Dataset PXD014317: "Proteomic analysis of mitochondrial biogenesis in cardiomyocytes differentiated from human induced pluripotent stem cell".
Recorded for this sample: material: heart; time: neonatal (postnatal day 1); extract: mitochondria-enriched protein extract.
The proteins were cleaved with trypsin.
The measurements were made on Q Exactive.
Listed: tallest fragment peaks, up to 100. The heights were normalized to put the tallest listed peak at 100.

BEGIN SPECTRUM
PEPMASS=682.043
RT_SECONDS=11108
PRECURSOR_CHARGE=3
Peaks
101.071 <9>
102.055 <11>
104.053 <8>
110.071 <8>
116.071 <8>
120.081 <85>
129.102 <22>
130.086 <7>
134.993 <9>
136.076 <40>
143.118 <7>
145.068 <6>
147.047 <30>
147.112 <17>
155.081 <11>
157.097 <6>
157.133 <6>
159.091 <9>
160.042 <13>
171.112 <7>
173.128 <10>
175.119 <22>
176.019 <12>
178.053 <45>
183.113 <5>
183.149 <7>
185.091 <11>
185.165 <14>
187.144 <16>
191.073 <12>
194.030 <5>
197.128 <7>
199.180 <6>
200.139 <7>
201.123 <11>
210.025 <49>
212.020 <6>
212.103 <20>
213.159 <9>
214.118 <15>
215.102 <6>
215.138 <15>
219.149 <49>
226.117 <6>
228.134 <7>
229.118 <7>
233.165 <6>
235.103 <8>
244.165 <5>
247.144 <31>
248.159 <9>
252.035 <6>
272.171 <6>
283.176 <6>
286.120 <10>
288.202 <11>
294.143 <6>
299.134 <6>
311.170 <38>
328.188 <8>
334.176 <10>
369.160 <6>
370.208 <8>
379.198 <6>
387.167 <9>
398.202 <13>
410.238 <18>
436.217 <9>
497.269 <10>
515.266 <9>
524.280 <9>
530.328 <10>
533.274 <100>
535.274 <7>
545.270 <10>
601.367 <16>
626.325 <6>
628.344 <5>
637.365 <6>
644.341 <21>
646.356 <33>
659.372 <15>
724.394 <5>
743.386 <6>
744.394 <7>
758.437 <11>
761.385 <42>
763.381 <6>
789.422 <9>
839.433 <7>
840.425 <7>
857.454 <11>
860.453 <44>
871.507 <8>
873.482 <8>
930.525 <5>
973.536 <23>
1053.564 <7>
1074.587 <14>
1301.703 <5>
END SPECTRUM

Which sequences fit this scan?
VFSPNVVNLTLVDLPGMTK
Confidence: 0.99

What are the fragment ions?
104.053,imm M
116.071,y2-NH3++
120.081,imm F
129.102,y1-H2O+
130.086,y1-NH3+
147.112,y1+
155.081,int. PG
157.097,int. SP-CO
185.091,int. SP
185.165,int. LV-CO
187.144,int. LT-CO
197.128,int. LT-H2O
200.139,int. NL-CO
201.123,int. DL-CO
212.103,int. PN
213.159,int. LV
214.118,int. NV
215.102,int. VD
215.138,int. LT
219.149,a2+
228.134,int. NL
229.118,int. DL
247.144,b2+
248.159,y2+
286.120,int. PGM
299.134,int. SPN
311.170,int. PNV
328.188,int. LVD
334.176,b3+
379.198,y3+
387.167,int. PGMT
398.202,int. SPNV
410.238,int. PNVV
436.217,y4+
515.266,y5-H2O+
524.280,int. PNVVN
533.274,y5+
545.270,b5+
626.325,b6-H2O+
628.344,y6-H2O+
637.365,int. PNVVNL
644.341,b6+
646.356,y6+
743.386,y7-H2O+
761.385,y7+
839.433,b8-H2O+
840.425,b8-NH3+
857.454,b8+
860.453,y8+
973.536,y9+
1053.564,b10-H2O+
1074.587,y10+
1301.703,y12+